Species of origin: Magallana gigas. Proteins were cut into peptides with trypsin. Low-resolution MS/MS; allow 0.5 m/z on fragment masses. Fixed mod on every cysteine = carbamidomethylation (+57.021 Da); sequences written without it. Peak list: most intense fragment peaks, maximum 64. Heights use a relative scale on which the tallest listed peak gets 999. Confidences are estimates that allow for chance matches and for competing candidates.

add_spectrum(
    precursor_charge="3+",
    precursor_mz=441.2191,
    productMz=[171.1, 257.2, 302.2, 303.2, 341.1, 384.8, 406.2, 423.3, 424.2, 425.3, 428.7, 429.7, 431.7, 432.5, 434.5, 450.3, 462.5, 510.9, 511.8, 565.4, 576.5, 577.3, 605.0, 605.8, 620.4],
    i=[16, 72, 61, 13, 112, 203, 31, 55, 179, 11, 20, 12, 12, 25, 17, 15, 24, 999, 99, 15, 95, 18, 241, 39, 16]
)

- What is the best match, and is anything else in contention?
  #1 IGMPGNAAHPNSR (confidence 0.99)

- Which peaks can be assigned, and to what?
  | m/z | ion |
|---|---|
| 302.2 | b3 |
| 341.1 | y6++ or y10+++ |
| 384.8 | y11+++ |
| 462.5 | y9++ |
| 510.9 | y10++ |
| 576.5 | y11++ |
| 605.0 | y12++ |

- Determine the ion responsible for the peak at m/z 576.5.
  The signal at m/z 576.5 is annotated y11++: the last 11 residues (MPGNAAHPNSR), charge 2+.